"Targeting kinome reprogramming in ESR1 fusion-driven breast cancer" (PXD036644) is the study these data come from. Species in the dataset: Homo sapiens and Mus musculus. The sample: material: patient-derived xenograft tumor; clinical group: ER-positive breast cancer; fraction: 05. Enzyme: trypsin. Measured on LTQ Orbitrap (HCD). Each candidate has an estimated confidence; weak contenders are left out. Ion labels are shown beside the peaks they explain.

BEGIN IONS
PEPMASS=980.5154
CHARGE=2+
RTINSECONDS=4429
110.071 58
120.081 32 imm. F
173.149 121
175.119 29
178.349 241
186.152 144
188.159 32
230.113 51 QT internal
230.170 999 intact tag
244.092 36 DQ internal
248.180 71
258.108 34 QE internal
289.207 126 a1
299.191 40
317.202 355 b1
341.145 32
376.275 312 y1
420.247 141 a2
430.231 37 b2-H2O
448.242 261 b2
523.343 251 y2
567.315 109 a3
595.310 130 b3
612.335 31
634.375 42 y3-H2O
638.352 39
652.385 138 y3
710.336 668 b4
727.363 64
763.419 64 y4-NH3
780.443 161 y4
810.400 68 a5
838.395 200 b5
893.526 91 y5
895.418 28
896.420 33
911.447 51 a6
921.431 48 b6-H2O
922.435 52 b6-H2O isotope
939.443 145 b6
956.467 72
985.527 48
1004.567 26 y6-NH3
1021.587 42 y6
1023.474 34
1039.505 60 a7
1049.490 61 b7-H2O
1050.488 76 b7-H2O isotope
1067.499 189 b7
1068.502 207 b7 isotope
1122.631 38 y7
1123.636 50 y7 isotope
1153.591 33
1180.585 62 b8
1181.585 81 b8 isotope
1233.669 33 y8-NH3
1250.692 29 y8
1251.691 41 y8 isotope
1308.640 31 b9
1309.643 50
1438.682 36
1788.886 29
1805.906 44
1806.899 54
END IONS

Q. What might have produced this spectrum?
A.
  [TMT6plex]-SMFDQTQIQEFK[TMT6plex] - high, 99%